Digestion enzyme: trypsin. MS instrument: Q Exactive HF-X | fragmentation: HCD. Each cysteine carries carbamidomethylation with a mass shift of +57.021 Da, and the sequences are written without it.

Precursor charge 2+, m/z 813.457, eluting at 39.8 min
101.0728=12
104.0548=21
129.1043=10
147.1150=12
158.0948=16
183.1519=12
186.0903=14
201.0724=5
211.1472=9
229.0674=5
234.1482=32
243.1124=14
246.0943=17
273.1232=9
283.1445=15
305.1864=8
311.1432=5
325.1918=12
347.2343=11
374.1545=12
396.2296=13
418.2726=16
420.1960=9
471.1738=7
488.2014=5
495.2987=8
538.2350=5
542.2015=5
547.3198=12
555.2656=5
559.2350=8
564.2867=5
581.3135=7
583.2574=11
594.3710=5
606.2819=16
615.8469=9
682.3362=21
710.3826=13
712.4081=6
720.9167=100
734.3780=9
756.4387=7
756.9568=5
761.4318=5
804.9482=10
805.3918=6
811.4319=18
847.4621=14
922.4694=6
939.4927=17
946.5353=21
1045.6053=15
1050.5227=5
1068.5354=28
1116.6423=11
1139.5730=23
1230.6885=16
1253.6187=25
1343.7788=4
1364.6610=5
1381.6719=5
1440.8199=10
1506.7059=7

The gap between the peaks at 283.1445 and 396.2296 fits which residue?
The distance between the peaks is 113.0851, which fits the residue mass of leucine or isoleucine (L/I), 113.0841.

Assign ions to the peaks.
147.1150 → y1 +K
234.1482 → y2 +S
305.1864 → y3 +A
606.2819 → y6 +GED
734.3780 → y7 +K
847.4621 → y8 +L
946.5353 → y9 +V
1045.6053 → y10 +V
1116.6423 → y11 +A
1230.6885 → y12 +N
615.8469 → y12²⁺
1343.7788 → y13 +I
1440.8199 → y14 +P
720.9167 → y14²⁺
756.4387 → y15²⁺ +A
186.0903 → b2 +NA
283.1445 → b3 +P
396.2296 → b4 +I
581.3135 → b6 +NA
129.1043 → y1-H2O
712.4081 → y14-NH3²⁺
564.2867 → b6-NH3
158.0948 → a2
804.9482 → p-NH3²⁺
183.1519 → int. PI-CO
211.1472 → int. PI
325.1918 → int. PIN
495.2987 → int. PINAV
594.3710 → int. PINAVV

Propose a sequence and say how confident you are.
NAPINAVVLKGEDASK
Assignment confidence: very strong, 99%

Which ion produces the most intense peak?
The peak at m/z 720.9167 is y14²⁺: the last 14 residues (PINAVVLKGEDASK), charge 2+.